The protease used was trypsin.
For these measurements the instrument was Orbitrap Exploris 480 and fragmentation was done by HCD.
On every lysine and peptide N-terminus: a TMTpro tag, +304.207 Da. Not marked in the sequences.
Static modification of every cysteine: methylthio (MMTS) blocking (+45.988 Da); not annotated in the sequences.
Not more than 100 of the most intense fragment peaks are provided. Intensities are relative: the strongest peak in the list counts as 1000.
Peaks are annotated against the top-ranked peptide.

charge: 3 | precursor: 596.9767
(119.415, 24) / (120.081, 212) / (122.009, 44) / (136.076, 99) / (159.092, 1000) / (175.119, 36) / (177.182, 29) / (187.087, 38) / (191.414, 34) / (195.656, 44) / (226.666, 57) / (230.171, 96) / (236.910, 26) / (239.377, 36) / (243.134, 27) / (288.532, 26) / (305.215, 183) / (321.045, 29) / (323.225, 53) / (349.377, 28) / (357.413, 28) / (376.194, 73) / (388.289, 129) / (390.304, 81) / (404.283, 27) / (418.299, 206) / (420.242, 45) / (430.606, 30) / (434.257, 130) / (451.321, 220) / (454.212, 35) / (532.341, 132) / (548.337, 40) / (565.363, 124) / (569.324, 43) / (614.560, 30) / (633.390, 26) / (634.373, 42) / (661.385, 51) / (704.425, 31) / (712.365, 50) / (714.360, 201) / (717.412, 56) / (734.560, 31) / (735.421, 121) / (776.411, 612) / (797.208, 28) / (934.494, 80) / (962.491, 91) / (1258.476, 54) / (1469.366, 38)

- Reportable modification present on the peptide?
  No.

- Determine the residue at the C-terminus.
  Lysine, i.e. K.

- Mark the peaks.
  159.092 is W immonium | 305.215 is cleaved tag | 390.304 is a_1+ | 418.299 is b_1+ | 451.321 is y_1+ | 532.341 is b_2+ | 548.337 is y_2-NH3+ | 565.363 is y_2+ | 633.390 is a_3+ | 661.385 is b_3+ | 714.360 is y_3+ | 776.411 is b_4+ | 934.494 is a_5+ | 962.491 is b_5+

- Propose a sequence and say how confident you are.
  INEDWLCNK (confident, 99%)

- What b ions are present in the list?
  b1, b2, b3, b4 and b5.

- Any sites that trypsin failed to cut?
  No missed sites.